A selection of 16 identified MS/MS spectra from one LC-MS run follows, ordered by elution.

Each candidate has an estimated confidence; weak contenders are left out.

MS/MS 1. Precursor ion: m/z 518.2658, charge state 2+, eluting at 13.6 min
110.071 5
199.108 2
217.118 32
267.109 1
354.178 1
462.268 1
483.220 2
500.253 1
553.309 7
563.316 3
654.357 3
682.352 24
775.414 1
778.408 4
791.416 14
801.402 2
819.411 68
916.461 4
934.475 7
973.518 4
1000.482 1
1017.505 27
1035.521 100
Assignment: RVAPEEHPT
Conf.: confident
Modified residues: none | Calculated monoisotopic mass: 1034.5145 Da | Order taken from the database: R1-E5
Annotation: {"110.071": "imm. H", "199.108": "y2-H2O+", "217.118": "y2+", "267.109": "EH internal", "354.178": "y3+", "483.220": "y4+", "553.309": "b5+", "654.357": "a6+", "682.352": "b6+", "791.416": "a7+", "801.402": "b7-H2O+", "819.411": "b7+", "916.461": "b8+", "1035.521": "p+"}

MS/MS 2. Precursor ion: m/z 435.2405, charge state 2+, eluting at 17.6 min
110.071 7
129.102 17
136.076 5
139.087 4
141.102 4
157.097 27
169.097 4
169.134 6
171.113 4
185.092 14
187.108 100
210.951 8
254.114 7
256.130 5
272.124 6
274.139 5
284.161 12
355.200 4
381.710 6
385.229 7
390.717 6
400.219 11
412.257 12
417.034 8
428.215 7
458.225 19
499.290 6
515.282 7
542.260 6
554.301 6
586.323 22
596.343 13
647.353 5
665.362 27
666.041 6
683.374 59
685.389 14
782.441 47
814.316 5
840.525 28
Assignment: SPVKPSSPA
Conf.: confident
Modified residues: none | Calculated monoisotopic mass: 868.4654 Da | Organism: Homo sapiens | Order taken from the database: P5-S6
Annotation: {"157.097": "a2+", "169.097": "y2-H2O+", "185.092": "b2+", "187.108": "y2+", "254.114": "PSS-H2O internal", "256.130": "y3-H2O+", "272.124": "PSS internal", "274.139": "y3+", "284.161": "b3+", "381.710": "b8-H2O++", "390.717": "b8++", "400.219": "KPSS internal", "412.257": "b4+", "458.225": "y5+", "586.323": "y6+", "596.343": "b6+", "665.362": "b7-H2O+", "683.374": "b7+", "685.389": "y7+", "782.441": "y8+"}

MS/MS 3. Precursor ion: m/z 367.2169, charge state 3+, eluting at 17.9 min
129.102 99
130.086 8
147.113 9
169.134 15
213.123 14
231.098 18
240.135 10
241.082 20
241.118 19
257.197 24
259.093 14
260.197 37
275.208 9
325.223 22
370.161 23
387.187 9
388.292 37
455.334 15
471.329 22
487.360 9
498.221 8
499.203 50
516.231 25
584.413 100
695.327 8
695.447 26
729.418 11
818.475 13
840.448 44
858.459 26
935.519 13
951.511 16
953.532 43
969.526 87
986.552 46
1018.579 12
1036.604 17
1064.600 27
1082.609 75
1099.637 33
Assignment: KEEEPVKKI
Conf.: confident
Modified residues: none | Calculated monoisotopic mass: 1098.6285 Da | Organism: Homo sapiens | Order taken from the database: K1-E3, K8-I9
Annotation: {"231.098": "EE-CO internal", "240.135": "b2-H2O+", "241.082": "EE-H2O internal", "241.118": "b2-NH3+", "257.197": "KK internal", "259.093": "EE internal", "260.197": "y2+", "325.223": "PVK internal", "370.161": "b3-NH3+", "387.187": "b3+", "388.292": "y3+", "487.360": "y4+", "498.221": "b4-H2O+", "499.203": "b4-NH3+", "516.231": "b4+", "584.413": "y5+", "695.327": "b6-NH3+", "695.447": "y6-H2O+", "840.448": "b7+", "951.511": "b8-NH3+", "953.532": "y8-H2O+", "1099.637": "p+"}

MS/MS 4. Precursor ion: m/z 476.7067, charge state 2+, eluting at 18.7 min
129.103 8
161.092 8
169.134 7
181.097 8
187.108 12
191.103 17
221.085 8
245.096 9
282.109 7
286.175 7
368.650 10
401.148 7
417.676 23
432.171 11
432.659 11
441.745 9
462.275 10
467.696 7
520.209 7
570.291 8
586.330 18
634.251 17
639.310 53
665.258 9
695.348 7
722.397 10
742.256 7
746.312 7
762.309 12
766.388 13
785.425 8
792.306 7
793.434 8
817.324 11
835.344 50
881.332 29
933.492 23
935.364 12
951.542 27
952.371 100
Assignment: M(ox)PSSTNQTA
Conf.: fairly confident
Modified residues: oxidation on M1 | Calculated monoisotopic mass: 951.3968 Da | Organism: Homo sapiens | Order taken from the database: M1-P2, S3-T5, T8-A9
Annotation: {"181.097": "b2-CH4SO+", "191.103": "y2+", "245.096": "b2+", "401.148": "b4-H2O+", "520.209": "b5+", "634.251": "b6+", "762.309": "b7+"}

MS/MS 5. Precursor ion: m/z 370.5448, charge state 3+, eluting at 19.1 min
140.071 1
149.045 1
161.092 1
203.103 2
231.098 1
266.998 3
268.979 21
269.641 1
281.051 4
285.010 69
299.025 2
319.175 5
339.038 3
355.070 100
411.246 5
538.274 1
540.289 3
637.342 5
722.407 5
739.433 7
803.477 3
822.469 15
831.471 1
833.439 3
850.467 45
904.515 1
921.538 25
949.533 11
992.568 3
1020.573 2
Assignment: RPRSPAGQVAA
Conf.: fairly confident
Modified residues: none | Calculated monoisotopic mass: 1108.6101 Da | Organism: Homo sapiens | Order taken from the database: R1-G7
Annotation: {"161.092": "y2+", "722.407": "b7+", "822.469": "a8+", "833.439": "b8-NH3+", "850.467": "b8+", "921.538": "a9+", "949.533": "b9+", "1020.573": "b10+"}

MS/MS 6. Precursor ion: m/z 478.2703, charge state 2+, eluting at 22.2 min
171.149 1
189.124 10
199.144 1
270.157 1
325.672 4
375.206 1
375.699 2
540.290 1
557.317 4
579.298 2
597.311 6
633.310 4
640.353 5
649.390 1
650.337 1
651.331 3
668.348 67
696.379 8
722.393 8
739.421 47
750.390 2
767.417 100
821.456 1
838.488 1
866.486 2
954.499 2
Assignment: APRAGSQVVA
Conf.: fairly confident
Modified residues: none | Calculated monoisotopic mass: 954.5247 Da | Organism: Homo sapiens | Order taken from the database: A1-S6
Annotation: {"171.149": "VV-CO internal", "189.124": "y2+", "199.144": "VV internal", "325.672": "b7-H2O++", "375.206": "b8-H2O++", "375.699": "b8-NH3++", "540.290": "b6+", "597.311": "PRAGSQ internal", "640.353": "a7+", "650.337": "b7-H2O+", "668.348": "b7+", "739.421": "a8+", "750.390": "b8-NH3+", "767.417": "b8+", "838.488": "a9+", "866.486": "b9+"}

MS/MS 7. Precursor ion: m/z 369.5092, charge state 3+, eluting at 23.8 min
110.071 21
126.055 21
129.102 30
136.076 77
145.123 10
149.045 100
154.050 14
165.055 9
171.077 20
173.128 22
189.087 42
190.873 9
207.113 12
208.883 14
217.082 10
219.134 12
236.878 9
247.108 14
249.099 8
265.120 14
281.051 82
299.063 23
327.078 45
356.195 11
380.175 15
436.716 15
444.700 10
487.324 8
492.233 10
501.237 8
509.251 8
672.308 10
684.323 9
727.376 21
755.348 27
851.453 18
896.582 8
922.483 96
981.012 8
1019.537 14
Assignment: SEYDKQHSI
Conf.: confident
Modified residues: none | Calculated monoisotopic mass: 1105.5040 Da | Organism: Homo sapiens | Order taken from the database: S1-E2, D4-Q6, S8-I9
Annotation: {"110.071": "imm. H", "136.076": "imm. Y", "189.087": "a2+", "217.082": "b2+", "219.134": "y2+", "356.195": "y3+", "436.716": "y7-H2O++", "444.700": "b7++", "501.237": "y8-H2O++", "509.251": "DKQH internal", "727.376": "y6+"}

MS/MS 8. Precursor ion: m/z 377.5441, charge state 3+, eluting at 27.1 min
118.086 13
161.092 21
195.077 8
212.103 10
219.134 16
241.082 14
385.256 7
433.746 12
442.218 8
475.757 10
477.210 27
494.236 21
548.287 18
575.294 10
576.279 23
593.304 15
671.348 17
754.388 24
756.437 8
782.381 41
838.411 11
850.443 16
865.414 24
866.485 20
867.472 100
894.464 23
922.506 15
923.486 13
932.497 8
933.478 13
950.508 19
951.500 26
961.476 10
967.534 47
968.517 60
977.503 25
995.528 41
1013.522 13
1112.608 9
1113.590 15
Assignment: QEEKRQLTV
Conf.: fairly confident
Modified residues: none | Calculated monoisotopic mass: 1129.6091 Da | Organism: Homo sapiens | Order taken from the database: Q1-R5, Q6-L7
Annotation: {"118.086": "y1+", "219.134": "y2+", "241.082": "b2-NH3+", "671.348": "b5+", "782.381": "b6-NH3+", "894.464": "b7-H2O+", "995.528": "b8-H2O+", "1013.522": "b8+"}

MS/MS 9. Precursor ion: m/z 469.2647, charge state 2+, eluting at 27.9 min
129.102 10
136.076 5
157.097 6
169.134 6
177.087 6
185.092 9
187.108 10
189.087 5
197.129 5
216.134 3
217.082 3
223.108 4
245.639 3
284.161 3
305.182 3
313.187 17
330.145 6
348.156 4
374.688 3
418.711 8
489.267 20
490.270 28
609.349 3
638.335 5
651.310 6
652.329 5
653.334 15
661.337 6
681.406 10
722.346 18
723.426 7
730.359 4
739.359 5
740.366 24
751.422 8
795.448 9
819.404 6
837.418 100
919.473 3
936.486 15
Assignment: AAGGPQRIPA
Conf.: fairly confident
Modified residues: none | Calculated monoisotopic mass: 936.5141 Da | Organism: Homo sapiens | Order taken from the database: P5-R7, P9-A10
Annotation: {"187.108": "y2+", "638.335": "b7+", "681.406": "y6+", "723.426": "a8+", "751.422": "b8+", "795.448": "y8+"}
Likely interfering peptide: VPSYPSKSA, 2+, precursor 468.25. Ions: y2+ 177.087, b2+ 197.129, b3+ 284.161, y3+ 305.182, y5+ 489.267, y6+ 652.329, y7+ 739.359

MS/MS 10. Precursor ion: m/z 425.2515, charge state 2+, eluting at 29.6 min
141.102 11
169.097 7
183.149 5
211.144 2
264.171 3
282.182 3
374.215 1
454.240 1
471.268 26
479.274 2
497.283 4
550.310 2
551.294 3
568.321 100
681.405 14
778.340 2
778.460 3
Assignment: APLPPGARA
Conf.: confident
Modified residues: none | Calculated monoisotopic mass: 848.4868 Da | Organism: Homo sapiens | Order taken from the database: G6-A9
Annotation: {"141.102": "a2+", "169.097": "b2+", "183.149": "PL-CO internal", "211.144": "PL internal", "264.171": "b3-H2O+", "282.182": "b3+", "374.215": "y4+", "454.240": "y5-NH3+", "471.268": "y5+", "479.274": "PPGAR internal", "551.294": "y6-NH3+", "568.321": "y6+", "681.405": "y7+", "778.460": "y8+"}

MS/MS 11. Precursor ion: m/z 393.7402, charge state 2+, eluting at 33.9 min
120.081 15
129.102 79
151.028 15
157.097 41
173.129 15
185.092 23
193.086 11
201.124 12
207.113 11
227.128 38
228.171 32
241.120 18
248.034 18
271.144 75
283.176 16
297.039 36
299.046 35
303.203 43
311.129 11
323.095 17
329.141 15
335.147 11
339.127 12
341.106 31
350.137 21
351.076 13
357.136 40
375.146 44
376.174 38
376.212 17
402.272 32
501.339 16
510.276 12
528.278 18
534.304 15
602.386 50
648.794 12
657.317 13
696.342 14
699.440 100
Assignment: SPTVVKGV
Conf.: confident
Modified residues: none | Calculated monoisotopic mass: 785.4647 Da | Organism: Homo sapiens | Order taken from the database: K6-V8
Annotation: {"157.097": "a2+", "185.092": "b2+", "303.203": "y3+", "402.272": "y4+", "501.339": "y5+", "602.386": "y6+", "699.440": "y7+"}

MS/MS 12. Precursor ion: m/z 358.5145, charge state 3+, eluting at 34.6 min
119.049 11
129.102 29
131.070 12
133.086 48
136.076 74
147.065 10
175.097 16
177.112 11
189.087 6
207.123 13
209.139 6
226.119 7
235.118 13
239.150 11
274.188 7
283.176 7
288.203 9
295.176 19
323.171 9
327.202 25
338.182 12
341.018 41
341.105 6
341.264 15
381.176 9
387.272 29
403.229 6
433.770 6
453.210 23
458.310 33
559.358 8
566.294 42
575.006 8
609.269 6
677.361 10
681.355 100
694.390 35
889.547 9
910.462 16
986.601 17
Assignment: YTDKIDRY
Conf.: confident
Modified residues: none | Calculated monoisotopic mass: 1072.5189 Da | Organism: Homo sapiens | Order taken from the database: T2-D3, R7-Y8
Annotation: {"136.076": "imm. Y", "338.182": "y2+", "453.210": "y3+", "566.294": "y4+", "677.361": "y5-NH3+", "694.390": "y5+", "910.462": "y7+"}

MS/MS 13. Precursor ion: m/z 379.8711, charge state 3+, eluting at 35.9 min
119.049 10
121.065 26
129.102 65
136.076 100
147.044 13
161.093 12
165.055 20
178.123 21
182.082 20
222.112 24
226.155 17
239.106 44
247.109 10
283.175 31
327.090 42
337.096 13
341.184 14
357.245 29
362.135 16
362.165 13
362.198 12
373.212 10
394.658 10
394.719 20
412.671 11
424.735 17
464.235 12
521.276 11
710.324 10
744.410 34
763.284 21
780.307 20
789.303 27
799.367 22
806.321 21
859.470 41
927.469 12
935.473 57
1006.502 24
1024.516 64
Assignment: IPKDYKTMAA
Conf.: confident
Modified residues: none | Calculated monoisotopic mass: 1136.5900 Da | Organism: Homo sapiens | Order taken from the database: D4-Y5, K6-M8
Annotation: {"136.076": "imm. Y", "161.093": "y2+", "341.184": "PKD internal", "464.235": "y8++", "521.276": "y5+", "799.367": "y7+", "927.469": "y8+", "1006.502": "y9-H2O+", "1024.516": "y9+"}

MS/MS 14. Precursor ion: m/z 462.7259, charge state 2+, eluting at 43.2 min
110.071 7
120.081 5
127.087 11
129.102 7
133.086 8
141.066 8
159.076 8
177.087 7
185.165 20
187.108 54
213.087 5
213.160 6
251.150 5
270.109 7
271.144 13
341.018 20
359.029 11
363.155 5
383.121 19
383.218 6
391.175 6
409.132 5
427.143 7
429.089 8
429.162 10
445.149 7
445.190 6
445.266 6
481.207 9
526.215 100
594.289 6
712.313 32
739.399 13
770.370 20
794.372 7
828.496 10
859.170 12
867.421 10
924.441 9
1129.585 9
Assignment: GPDEVHLSA
Conf.: fairly confident
Modified residues: none | Calculated monoisotopic mass: 923.4349 Da | Organism: Homo sapiens | Order taken from the database: E4-L7, S8-A9
Annotation: {"110.071": "imm. H", "127.087": "a2+", "159.076": "y2-H2O+", "177.087": "y2+", "270.109": "b3+", "770.370": "y7+", "867.421": "y8+", "924.441": "p+"}

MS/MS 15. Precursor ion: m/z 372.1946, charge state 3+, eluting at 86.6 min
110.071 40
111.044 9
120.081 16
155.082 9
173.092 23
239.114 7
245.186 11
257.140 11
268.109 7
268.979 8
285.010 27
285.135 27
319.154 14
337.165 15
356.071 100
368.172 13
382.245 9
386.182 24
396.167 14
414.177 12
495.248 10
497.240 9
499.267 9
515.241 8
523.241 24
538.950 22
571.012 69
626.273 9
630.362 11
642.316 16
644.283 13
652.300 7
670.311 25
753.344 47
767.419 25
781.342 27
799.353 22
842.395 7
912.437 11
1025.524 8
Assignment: AEFHFTHLI
Conf.: confident
Modified residues: none | Calculated monoisotopic mass: 1113.5607 Da | Order taken from the database: A1-F3, F5-T6
Annotation: {"110.071": "imm. H", "120.081": "imm. F", "173.092": "a2+", "245.186": "y2+", "382.245": "y3+", "630.362": "y5+", "767.419": "y6+", "1025.524": "y8-H2O+"}

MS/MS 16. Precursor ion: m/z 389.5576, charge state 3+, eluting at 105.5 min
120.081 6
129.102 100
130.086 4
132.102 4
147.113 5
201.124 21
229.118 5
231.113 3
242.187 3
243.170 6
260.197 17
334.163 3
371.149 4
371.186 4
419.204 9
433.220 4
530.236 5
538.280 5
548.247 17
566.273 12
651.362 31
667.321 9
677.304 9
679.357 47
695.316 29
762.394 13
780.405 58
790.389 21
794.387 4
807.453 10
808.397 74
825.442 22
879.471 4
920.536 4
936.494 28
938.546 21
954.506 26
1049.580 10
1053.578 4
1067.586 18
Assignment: VEFRDFLKI
Conf.: confident
Modified residues: none | Calculated monoisotopic mass: 1165.6495 Da | Organism: Homo sapiens | Order taken from the database: F3-F6
Annotation: {"120.081": "imm. F", "132.102": "y1+", "201.124": "a2+", "229.118": "b2+", "242.187": "y2-H2O+", "243.170": "y2-NH3+", "260.197": "y2+", "794.387": "b6+", "920.536": "y7-H2O+", "938.546": "y7+", "1049.580": "y8-H2O+", "1067.586": "y8+"}

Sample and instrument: Source species: Homo sapiens. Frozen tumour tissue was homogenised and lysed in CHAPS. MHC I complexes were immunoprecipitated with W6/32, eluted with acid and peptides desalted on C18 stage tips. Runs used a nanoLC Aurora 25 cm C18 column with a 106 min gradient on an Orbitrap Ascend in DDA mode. Recorded for this sample: material: primary tumor tissue (large intestine); clinical group: mucinous adenocarcinoma; extract: HLA class I peptides (W6/32 immunoprecipitation). The peptides were measured without protease digestion. Data were collected on Orbitrap Ascend.